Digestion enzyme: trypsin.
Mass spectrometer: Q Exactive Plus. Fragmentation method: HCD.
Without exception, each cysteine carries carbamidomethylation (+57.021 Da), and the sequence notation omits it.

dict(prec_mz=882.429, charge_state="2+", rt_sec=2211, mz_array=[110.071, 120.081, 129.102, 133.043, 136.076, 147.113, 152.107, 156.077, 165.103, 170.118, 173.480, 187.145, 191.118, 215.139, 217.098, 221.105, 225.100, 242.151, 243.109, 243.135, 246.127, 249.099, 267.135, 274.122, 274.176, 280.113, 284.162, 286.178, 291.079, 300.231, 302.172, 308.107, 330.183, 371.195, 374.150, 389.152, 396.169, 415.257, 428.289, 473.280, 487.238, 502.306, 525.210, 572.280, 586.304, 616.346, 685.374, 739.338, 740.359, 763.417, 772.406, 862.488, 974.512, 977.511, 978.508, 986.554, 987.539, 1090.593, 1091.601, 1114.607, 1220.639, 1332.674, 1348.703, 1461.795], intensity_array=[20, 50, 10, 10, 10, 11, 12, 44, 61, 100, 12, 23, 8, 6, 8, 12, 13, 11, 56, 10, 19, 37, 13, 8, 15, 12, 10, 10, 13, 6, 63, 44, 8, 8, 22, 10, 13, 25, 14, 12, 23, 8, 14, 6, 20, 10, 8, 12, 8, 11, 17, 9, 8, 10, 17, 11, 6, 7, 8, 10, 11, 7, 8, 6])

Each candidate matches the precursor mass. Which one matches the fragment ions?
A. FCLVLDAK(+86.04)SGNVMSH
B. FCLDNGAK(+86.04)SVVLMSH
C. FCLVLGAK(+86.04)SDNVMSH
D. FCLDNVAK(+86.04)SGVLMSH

B = FCLDNGAK(+86.04)SVVLMSH.

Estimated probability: 90%
Assignments: immonium H = 110.071 | immonium F = 120.081 | immonium C(cam) = 133.043 | y1 = 156.077 | y2-H2O = 225.100 | y2 = 243.109 | a2 = 280.113 | SVV internal = 286.178 | b2 = 308.107 | y3 = 374.150 | CLD internal = 389.152 | y4 = 487.238 | y5 = 586.304 | y6 = 685.374 | y7 = 772.406 | y10 = 1114.607